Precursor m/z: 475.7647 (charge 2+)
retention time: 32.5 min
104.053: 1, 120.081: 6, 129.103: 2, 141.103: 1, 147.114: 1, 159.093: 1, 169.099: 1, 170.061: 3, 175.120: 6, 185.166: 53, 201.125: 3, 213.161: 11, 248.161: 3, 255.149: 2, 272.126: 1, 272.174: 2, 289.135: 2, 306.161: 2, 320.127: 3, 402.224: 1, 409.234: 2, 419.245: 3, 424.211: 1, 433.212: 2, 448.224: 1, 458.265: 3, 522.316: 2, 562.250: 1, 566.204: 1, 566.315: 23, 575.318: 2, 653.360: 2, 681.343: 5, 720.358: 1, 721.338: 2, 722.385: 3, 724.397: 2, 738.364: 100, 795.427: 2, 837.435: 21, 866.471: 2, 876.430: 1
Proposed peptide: LVGDFLMR
Reliability: 99%
Close rivals: -
Formula: C43H71N11O11S
Theoretical neutral mass: 949.5055 Da
Mass error: +9.8 ppm
Backbone bonds with an ion: 7 of 7
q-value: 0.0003
Precursor neutral mass: 949.515 Da
Order taken from the database: none
Labelled peaks: Imm-M = 104.053, Imm-F = 120.081, y1 = 175.120, a2 = 185.166, b2 = 213.161, internal-VGD = 272.126, y2-NH3 = 289.135, y2 = 306.161, internal-GDF = 320.127, y3 = 419.245, internal-GDFL = 433.212, y4 = 566.315, y5 = 681.343, y6-H2O = 720.358, y6-NH3 = 721.338, y6 = 738.364, y7 = 837.435

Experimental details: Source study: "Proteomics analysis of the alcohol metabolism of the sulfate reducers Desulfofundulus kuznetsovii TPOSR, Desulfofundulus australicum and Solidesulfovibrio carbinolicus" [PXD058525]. Conditions of this sample: material: cells; genotype: wild type; treatment: electron donor: methanol; dose: 20 mM; medium: sulfate basal medium with cobalt and vitamin B12; time: mid-exponential phase. Proteins were proteolysed with trypsin. Instrument: Orbitrap Exploris 480 (fragmentation by HCD).